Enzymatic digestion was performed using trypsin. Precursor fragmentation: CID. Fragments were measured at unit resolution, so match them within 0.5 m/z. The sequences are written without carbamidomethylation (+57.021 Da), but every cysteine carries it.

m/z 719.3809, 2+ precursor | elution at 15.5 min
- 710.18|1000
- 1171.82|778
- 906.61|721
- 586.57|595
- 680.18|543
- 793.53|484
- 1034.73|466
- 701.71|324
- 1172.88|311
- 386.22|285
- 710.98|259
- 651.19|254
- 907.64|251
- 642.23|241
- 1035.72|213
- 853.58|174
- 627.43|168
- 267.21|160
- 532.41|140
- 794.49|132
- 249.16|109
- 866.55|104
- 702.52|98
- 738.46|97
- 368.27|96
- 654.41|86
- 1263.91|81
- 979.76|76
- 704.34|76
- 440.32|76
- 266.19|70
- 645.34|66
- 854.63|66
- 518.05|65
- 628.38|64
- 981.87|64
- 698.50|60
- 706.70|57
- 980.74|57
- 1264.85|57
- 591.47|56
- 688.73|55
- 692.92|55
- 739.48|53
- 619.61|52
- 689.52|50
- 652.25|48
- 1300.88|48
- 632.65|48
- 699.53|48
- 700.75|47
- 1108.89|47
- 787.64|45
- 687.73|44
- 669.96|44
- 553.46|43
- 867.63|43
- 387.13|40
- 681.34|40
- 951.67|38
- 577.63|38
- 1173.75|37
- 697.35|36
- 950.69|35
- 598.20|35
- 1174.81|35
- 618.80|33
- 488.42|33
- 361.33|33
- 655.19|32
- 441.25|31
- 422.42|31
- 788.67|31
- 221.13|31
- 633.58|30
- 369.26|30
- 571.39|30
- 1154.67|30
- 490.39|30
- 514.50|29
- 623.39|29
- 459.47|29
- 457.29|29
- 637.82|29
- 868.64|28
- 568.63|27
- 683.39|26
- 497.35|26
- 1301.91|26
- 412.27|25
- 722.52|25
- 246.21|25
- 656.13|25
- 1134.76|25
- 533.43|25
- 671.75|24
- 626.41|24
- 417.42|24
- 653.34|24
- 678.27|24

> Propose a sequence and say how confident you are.
HEHKLAAYALER [0.99]

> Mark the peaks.
y(3) +LER at 417.42; y(4) +A at 488.42; y(6) +AY at 722.52; y(7) +A at 793.53; y(8) +L at 906.61; y(9) +K at 1034.73; y(10) +H at 1171.82; y(10) 2+ at 586.57; y(11) +E at 1300.88; y(11) 2+ at 651.19; b(2) +HE at 267.21; b(4) +HK at 532.41; b(7) +LAA at 787.64; b(8) +Y at 950.69; b(10) +AL at 1134.76; b(11) +E at 1263.91; y(11)-H2O 2+ at 642.23; b(2)-H2O at 249.16; b(3)-H2O at 386.22; b(5)-H2O at 627.43; b(6)-H2O at 698.50; parent-H2O 2+ at 710.18; b(3)-H2O M+1 at 387.13; b(4) M+1 at 533.43; y(7) M+1 at 794.49; y(8) M+1 at 907.64; y(9) M+1 at 1035.72; y(10) M+1 at 1172.88; b(11) M+1 at 1264.85; y(11) M+1 at 1301.91